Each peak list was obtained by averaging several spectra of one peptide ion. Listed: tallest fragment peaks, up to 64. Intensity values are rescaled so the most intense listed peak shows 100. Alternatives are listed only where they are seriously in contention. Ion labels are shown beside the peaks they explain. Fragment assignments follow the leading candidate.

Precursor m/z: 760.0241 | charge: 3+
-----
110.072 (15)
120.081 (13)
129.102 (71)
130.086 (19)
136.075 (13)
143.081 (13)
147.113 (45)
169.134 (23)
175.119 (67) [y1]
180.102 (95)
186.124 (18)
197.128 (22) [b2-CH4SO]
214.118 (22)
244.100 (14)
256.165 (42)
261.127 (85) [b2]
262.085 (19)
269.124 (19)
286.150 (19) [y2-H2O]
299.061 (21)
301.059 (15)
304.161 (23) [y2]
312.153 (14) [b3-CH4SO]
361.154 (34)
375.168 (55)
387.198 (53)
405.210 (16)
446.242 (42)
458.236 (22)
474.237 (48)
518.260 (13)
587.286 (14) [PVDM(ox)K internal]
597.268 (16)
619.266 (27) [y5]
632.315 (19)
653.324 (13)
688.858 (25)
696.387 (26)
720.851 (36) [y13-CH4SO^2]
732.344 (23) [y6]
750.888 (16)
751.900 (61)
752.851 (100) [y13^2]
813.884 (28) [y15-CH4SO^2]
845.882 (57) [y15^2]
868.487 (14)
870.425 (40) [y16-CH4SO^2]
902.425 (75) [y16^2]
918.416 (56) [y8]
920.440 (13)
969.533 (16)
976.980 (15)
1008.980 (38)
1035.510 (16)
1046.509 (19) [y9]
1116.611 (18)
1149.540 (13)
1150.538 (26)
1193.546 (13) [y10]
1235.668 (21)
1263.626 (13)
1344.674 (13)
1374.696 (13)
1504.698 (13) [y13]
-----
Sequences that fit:
1) IM(ox)N(deam)VLGEPVDM(ox)KGEIGEEER (confident, 99%)
Mods: oxidation on M2, deamidation on N3 and oxidation on M11
Monoisotopic mass: 2277.0505 Da
Matched intensity: 39%
From protein: ATP synthase subunit beta (atpD, P0ABB4)
Position in protein: 88-107
Taxon: Escherichia coli
Order not shown by the fragments: I1-M2, N3-V4, G6-E7, P8-D10, G13-E14, G16-E18

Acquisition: Taxon: Escherichia coli. Fragmentation = HCD.